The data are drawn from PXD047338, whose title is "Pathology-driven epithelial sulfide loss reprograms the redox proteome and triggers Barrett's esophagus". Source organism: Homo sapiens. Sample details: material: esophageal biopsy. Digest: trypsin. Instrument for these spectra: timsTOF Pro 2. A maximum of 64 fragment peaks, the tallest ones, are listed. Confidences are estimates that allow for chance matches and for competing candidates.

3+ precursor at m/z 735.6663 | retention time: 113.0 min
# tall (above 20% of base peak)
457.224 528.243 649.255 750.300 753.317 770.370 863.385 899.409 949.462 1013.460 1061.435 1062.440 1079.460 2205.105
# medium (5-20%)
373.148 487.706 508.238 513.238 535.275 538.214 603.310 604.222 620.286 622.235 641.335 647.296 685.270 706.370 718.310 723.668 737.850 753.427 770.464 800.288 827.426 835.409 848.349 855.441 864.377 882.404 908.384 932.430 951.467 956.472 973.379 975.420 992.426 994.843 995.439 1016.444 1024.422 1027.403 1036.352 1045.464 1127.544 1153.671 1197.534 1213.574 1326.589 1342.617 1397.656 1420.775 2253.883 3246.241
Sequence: TDLEM(diox)QIESLNEELAYM(ox)K
Estimated probability: 0.85
Mods: dioxidation on M5 and oxidation on M17; Formula: C92H149N21O37S2; Monoisotopic mass: 2203.9865 Da; Precursor mass error: -4.3 ppm; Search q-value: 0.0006; Observed mass: 2203.977 Da; Stretches of unproven order: T1-M5, A15-K18
Labelled peaks: 750.300 is b6, 528.243 is y4, 1062.440 is b9-17, 899.409 is y7, 770.370 is y6, 863.385 is b7, 1013.460 is y8, 1061.435 is b9-18, 949.462 is y8-64, 1079.460 is b9, 622.235 is b5, 641.335 is y5, 1213.574 is y10, 604.222 is b5-18, 995.439 is y8-18, 1342.617 is y11, 992.426 is b8, 882.404 is y7-17